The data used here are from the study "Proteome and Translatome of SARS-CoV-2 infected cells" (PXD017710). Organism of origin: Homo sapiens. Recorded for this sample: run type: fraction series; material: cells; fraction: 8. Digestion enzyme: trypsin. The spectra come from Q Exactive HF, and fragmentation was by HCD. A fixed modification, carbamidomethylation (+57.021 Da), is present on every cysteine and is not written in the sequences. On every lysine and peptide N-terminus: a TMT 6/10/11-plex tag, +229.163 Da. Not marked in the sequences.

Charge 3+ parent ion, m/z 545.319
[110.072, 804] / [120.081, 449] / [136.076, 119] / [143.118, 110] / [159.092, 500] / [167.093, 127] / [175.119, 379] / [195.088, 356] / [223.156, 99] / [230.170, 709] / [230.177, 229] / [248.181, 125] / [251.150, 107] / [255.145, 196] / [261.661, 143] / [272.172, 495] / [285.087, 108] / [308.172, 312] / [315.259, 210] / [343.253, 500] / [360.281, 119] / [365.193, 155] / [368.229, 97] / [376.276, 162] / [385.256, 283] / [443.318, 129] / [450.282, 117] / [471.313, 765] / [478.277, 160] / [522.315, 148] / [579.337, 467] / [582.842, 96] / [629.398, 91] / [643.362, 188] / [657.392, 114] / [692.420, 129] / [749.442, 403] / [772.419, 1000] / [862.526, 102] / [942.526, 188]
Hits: {"LQWDLGLGHLPR": "almost certain"}
PTMs: only the fixed ones
Theoretical neutral mass: 1632.9303 Da
Cleavages seen: 11 of 11
Source protein: RRP12-like protein (RRP12, Q5JTH9)
Order taken from the database: none
Fragment assignments: immonium H = 110.07 | immonium W = 159.09 | GH-CO internal = 167.09 | y1 = 175.12 | GH internal = 195.09 | HL-CO internal = 223.16 | tag ion = 230.17 | HL internal = 251.15 | y2-NH3 = 255.15 | y4(2+) = 261.66 | y2 = 272.17 | LGH internal = 308.17 | a1 = 315.26 | b1 = 343.25 | GLGH internal = 365.19 | y3-NH3 = 368.23 | y3 = 385.26 | a2 = 443.32 | b2 = 471.31 | y4 = 522.32 | y5 = 579.34 | a3 = 629.40 | b3 = 657.39 | y6 = 692.42 | y7 = 749.44 | b4 = 772.42 | y8 = 862.53 | b6 = 942.53